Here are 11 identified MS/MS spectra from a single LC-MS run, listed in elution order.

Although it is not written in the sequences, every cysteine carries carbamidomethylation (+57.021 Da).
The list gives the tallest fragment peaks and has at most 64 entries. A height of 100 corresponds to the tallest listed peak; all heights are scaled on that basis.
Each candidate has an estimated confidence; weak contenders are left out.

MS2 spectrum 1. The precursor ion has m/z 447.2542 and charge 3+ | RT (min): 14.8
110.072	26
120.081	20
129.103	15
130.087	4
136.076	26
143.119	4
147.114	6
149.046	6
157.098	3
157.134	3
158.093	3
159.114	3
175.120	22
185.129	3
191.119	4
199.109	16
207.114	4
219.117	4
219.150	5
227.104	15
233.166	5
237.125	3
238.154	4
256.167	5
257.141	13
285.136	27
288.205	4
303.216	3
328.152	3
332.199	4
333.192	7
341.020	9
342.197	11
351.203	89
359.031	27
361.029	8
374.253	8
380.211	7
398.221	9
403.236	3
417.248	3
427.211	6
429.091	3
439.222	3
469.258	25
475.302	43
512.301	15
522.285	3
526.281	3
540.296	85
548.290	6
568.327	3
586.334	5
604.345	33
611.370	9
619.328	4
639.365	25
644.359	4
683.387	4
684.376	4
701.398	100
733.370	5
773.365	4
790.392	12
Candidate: HFLAAVPETAKR (almost certain)
Chemical formula: C61H98N18O16; Error: -0.0 ppm; Bonds covered: 10 of 11
What each peak is: Imm-H at 110.072, Imm-F at 120.081, LA-28 internal at 157.134, y1-17 at 158.093, y1 at 175.120, LA internal at 185.129, PE-28 internal at 199.109, PE internal at 227.104, y4^2+ at 238.154, LAA internal at 256.167, a2 at 257.141, b2 at 285.136, y2 at 303.216, PET internal at 328.152, FLA internal at 332.199, y6-18^2+ at 342.197, y6^2+ at 351.203, y3 at 374.253, b3-18 at 380.211, b3 at 398.221, FLAA internal at 403.236, b4 at 469.258, y4 at 475.302, a5 at 512.301, b5-18 at 522.285, b5 at 540.296, y5-18 at 586.334, y5 at 604.345, a6 at 611.370, b6 at 639.365, y6-18 at 683.387, y6-17 at 684.376, y6 at 701.398

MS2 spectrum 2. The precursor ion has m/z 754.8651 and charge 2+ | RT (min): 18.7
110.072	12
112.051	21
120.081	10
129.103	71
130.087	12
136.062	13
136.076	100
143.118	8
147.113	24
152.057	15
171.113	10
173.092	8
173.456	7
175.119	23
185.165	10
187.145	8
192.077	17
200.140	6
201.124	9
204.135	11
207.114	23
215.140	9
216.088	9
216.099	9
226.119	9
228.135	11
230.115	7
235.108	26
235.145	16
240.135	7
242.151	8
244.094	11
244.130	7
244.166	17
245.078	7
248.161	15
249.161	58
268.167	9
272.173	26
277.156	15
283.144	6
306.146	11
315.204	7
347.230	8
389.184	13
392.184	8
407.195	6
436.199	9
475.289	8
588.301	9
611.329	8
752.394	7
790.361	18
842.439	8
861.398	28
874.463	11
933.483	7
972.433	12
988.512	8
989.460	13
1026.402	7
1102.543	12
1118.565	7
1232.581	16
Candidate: YAATLQASDTGDAPK (almost certain)
Chemical formula: C64H101N17O25; Error: +0.1 ppm; Bonds covered: 10 of 14
What each peak is: y1-18 at 129.103, y1-17 at 130.087, Imm-Y at 136.076, y1 at 147.113, a2 at 207.114, AAT-18 internal at 226.119, b2 at 235.108, GDA internal at 244.094, AAT internal at 244.130, y2 at 244.166, b3 at 306.146, y3 at 315.204, b4-18 at 389.184, b4 at 407.195, y6 at 588.301, y8 at 790.361, y9 at 861.398, y10-17 at 972.433, y10 at 989.460, y11 at 1102.543

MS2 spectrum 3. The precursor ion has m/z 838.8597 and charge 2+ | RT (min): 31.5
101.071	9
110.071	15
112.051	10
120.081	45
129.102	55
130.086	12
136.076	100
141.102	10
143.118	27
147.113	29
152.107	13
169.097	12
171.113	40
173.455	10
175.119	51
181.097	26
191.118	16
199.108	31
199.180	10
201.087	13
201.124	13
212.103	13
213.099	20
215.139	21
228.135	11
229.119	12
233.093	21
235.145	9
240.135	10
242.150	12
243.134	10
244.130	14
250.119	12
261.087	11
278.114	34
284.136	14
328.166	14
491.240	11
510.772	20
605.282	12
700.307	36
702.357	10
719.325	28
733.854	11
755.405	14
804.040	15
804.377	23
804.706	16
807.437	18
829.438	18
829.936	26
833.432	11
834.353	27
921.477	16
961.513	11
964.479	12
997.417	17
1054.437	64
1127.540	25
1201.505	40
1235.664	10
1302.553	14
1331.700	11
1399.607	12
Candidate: YNPTFGYDNNGQMR (almost certain)
Chemical formula: C72H101N21O24S; Error: -0.0 ppm; Bonds covered: 10 of 13
What each peak is: Imm-Q at 101.071, Imm-F at 120.081, Imm-Y at 136.076, y1 at 175.119, a2 at 250.119, b2-17 at 261.087, b2 at 278.114, y4 at 491.240, y5 at 605.282, y12^2+ at 700.307, y6 at 719.325, y7 at 834.353, y8 at 997.417, y9 at 1054.437, y10 at 1201.505, y11 at 1302.553, y12 at 1399.607

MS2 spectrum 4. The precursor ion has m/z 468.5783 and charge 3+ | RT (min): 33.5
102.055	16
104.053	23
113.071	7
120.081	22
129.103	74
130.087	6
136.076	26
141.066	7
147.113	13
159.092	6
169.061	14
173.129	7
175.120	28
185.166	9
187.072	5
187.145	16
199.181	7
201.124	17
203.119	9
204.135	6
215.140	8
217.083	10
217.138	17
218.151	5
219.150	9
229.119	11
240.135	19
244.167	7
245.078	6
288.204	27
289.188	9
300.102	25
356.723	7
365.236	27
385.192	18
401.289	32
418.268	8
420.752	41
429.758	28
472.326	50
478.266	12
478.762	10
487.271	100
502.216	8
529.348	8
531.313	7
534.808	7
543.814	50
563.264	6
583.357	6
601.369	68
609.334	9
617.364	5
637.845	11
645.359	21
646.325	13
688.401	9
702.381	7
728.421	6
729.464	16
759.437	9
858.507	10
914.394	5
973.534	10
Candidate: EGMIDEKEALLR (almost certain)
Chemical formula: C59H102N16O21S; Error: +0.3 ppm; Bonds covered: 11 of 11
What each peak is: a1 at 102.055, Imm-M at 104.053, b2-18 at 169.061, y1 at 175.120, b2 at 187.072, ID-28 internal at 201.124, DE-28 internal at 217.083, ID internal at 229.119, DE internal at 245.078, y2 at 288.204, b3-18 at 300.102, y6-17^2+ at 356.723, y6^2+ at 365.236, y3 at 401.289, y7-18^2+ at 420.752, y7^2+ at 429.758, y4 at 472.326, y8-18^2+ at 478.266, y8-17^2+ at 478.762, y8^2+ at 487.271, DEKE internal at 502.216, y9-18^2+ at 534.808, y9^2+ at 543.814, y5-18 at 583.357, y5 at 601.369, y10^2+ at 609.334, y11^2+ at 637.845, y6 at 729.464, y7 at 858.507, b8-18 at 914.394, y8 at 973.534
Looks chimeric with: MTKGDLINEIAAK, 3+, precursor 468.59. Ions: y1 at 147.113, y2 at 218.151, y3 at 289.188, y5 at 531.313, y6 at 645.359, b6 at 646.325

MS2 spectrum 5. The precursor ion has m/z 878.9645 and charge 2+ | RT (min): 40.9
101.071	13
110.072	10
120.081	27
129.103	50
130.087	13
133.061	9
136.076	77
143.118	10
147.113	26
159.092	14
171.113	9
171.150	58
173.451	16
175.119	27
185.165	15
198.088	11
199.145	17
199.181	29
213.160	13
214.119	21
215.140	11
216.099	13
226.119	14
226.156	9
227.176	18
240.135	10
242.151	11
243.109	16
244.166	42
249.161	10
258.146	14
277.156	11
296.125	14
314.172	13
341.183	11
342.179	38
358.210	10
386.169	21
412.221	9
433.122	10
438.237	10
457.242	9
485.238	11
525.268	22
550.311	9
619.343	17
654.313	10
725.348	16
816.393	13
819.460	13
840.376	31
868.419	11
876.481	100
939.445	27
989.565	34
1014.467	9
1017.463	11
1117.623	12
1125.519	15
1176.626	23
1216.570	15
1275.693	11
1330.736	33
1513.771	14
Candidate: IEEARPGDLSFIANPK (highly likely)
Chemical formula: C78H125N21O25; Error: -0.6 ppm; Bonds covered: 4 of 15
What each peak is: Imm-F at 120.081, y1-18 at 129.103, y1-17 at 130.087, y1 at 147.113, a2 at 215.140, y2-18 at 226.156, y2 at 244.166, y3-17 at 341.183, y3 at 358.210, y4-17 at 412.221, b8 at 868.419, b14 at 1513.771

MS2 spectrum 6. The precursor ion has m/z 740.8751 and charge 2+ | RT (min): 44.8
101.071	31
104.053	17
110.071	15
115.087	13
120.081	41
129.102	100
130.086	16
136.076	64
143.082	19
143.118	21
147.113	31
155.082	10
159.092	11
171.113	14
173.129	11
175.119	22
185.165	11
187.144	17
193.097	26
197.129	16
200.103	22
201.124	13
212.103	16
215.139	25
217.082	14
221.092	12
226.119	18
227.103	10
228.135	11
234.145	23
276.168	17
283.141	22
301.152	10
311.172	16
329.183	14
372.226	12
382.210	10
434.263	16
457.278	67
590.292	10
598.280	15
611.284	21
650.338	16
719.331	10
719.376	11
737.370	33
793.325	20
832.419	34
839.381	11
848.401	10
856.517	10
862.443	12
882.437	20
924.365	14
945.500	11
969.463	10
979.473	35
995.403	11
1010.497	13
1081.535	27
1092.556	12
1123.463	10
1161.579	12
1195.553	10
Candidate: AATGVAQYFDPNVK (almost certain)
Chemical formula: C67H101N17O21; Error: -0.1 ppm; Bonds covered: 8 of 13
What each peak is: Imm-Q at 101.071, a2 at 115.087, Imm-F at 120.081, y1-18 at 129.102, y1-17 at 130.086, Imm-Y at 136.076, b2 at 143.082, y1 at 147.113, b3-18 at 226.119, GVA internal at 228.135, b4-18 at 283.141, b4 at 301.152, PNV internal at 311.172, ATGV internal at 329.183, b5-18 at 382.210, y4 at 457.278, y6 at 719.376, y7 at 882.437, y8 at 1010.497, y9 at 1081.535

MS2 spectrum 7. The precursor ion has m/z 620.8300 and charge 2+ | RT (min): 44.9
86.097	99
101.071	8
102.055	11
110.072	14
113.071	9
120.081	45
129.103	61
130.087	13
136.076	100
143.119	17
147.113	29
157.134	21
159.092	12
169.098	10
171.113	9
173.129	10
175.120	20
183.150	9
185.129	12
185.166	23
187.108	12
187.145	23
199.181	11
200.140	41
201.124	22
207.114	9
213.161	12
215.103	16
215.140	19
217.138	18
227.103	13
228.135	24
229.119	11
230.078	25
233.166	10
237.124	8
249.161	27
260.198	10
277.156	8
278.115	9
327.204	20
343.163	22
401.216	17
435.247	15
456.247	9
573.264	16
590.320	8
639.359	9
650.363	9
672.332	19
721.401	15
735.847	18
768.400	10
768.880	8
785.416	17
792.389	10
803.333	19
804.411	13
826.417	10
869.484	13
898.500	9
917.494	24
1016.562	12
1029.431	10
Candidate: DNILLVGDPER (almost certain)
Chemical formula: C53H89N15O19; Error: -0.4 ppm; Bonds covered: 7 of 10
What each peak is: Imm-L/I at 86.097, Imm-E at 102.055, y1 at 175.120, b2 at 230.078, b3 at 343.163, y3 at 401.216, b4 at 456.247, y5 at 573.264, y6 at 672.332, y7 at 785.416, y8 at 898.500

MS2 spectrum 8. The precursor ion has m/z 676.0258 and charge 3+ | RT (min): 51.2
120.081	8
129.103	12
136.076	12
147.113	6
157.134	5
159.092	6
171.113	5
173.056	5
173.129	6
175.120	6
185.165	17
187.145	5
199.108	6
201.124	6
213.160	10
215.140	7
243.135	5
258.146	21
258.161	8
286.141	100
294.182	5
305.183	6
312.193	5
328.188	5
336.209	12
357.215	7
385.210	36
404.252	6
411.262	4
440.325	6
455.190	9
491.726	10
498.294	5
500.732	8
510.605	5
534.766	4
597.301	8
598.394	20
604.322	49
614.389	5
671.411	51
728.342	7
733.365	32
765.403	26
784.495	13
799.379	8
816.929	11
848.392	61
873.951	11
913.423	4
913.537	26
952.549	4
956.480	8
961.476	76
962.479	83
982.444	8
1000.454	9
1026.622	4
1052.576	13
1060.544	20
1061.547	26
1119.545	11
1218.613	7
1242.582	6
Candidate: TSHSAIMANSLEIPAVVGTK (almost certain)
Chemical formula: C87H148N24O29S; Error: -0.4 ppm; Bonds covered: 11 of 19
What each peak is: y1-18 at 129.103, y1 at 147.113, y3 at 305.183, y7^2+ at 336.209, y4 at 404.252, b10-18^2+ at 491.726, b10^2+ at 500.732, b6 at 597.301, y7 at 671.411, b7 at 728.342, y8 at 784.495, b8 at 799.379, b9 at 913.423, y9 at 913.537, b10-18 at 982.444, b10 at 1000.454, y10 at 1026.622, b12 at 1242.582

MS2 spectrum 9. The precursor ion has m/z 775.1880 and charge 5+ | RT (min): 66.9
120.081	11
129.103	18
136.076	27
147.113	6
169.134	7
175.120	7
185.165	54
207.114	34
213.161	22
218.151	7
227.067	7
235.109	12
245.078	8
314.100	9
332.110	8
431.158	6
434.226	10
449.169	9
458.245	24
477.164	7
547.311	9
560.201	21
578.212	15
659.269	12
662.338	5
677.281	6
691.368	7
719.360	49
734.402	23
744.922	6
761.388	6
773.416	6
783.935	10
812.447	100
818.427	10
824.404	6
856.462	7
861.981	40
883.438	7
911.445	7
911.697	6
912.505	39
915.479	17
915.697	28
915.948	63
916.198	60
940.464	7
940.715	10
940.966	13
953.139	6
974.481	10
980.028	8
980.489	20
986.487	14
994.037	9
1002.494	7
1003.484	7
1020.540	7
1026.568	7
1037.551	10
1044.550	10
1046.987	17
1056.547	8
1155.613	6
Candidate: LVMENALKDAGMKPEDIDYINLHGTSTPVGDISEAK (highly likely)
Chemical formula: C167H271N43O58S2; Error: +0.4 ppm; Bonds covered: 10 of 35
What each peak is: y1-18 at 129.103, Imm-Y at 136.076, y1 at 147.113, a2 at 185.165, b2 at 213.161, y2 at 218.151, y4 at 434.226, y9^2+ at 458.245, y5 at 547.311, y6 at 662.338, y7 at 719.360, y8 at 818.427, y23^3+ at 824.404, y9 at 915.479, b27^3+ at 986.487, y20-18^2+ at 1056.547

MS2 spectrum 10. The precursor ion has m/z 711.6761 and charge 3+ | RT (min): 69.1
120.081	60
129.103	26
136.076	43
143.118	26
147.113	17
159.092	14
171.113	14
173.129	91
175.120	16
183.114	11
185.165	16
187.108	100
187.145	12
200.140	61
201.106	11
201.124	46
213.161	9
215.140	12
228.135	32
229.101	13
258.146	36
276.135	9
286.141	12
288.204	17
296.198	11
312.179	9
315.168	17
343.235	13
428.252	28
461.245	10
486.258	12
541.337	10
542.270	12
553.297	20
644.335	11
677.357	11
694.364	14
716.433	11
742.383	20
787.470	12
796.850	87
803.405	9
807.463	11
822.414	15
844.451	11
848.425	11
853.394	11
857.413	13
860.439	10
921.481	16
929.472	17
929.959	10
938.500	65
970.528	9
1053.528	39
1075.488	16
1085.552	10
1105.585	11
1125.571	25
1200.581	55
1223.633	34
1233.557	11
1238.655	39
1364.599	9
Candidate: ISLNIPMMSASMDTVTEHR (almost certain)
Chemical formula: C88H149N25O30S3; Error: +0.0 ppm; Bonds covered: 11 of 18
What each peak is: a2 at 173.129, y1 at 175.120, b2-18 at 183.114, b2 at 201.124, b3-18 at 296.198, y2 at 312.179, SLN internal at 315.168, b4 at 428.252, b5 at 541.337, y4 at 542.270, y6 at 742.383, y14^2+ at 796.850, y15^2+ at 853.394, y7 at 857.413, y9 at 1075.488, y11 at 1233.557, y12 at 1364.599

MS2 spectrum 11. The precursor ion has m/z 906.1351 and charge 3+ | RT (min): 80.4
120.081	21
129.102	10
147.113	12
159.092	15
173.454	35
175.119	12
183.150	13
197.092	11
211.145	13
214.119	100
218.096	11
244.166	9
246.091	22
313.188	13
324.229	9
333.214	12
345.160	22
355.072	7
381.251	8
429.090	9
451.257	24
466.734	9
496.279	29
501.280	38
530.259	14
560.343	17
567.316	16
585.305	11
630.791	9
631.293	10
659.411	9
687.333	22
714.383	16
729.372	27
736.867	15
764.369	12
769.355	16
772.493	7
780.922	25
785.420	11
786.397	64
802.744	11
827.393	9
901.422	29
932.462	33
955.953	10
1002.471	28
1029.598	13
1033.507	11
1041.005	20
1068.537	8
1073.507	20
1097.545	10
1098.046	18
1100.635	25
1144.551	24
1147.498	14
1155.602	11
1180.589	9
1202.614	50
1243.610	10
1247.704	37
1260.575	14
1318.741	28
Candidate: VNVPILGIVENMAWFTPAPHPEER (highly likely)
Chemical formula: C125H190N32O34S; Error: -0.3 ppm; Bonds covered: 11 of 23
What each peak is: Imm-F at 120.081, Imm-W at 159.092, y1 at 175.119, b2-17 at 197.092, b2 at 214.119, b3 at 313.188, PIL internal at 324.229, PILG internal at 381.251, y8^2+ at 466.734, y4 at 530.259, y6 at 764.369, y8 at 932.462, y16^2+ at 955.953, y9 at 1033.507, y18^2+ at 1041.005, y19^2+ at 1097.545, y19^2+ 13C at 1098.046, y10 at 1180.589, y21^2+ at 1202.614
Looks chimeric with: NMVTGAAQMDGAIIVVAATDGPMPQTR, 3+, precursor 905.78. Ions: b2 at 246.091, b3 at 345.160, y4 at 501.280, y6 at 729.372, y7 at 786.397, y8 at 901.422, y9 at 1002.471, y10 at 1073.507, y11 at 1144.551, b12 at 1147.498, y12 at 1243.610, b13 at 1260.575

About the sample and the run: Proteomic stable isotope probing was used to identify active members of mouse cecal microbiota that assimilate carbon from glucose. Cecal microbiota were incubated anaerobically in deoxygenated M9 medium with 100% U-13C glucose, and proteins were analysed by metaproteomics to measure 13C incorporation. Sample details: organism: mouse cecal microbiota; treatment: 100% U-13C glucose labelling; medium: deoxygenated M9 medium with 0.3 g/L sodium thioglycolate; setting: anaerobic incubation. Digestion of the proteins employed trypsin. Instrument = Orbitrap Fusion Lumos; fragmentation = HCD.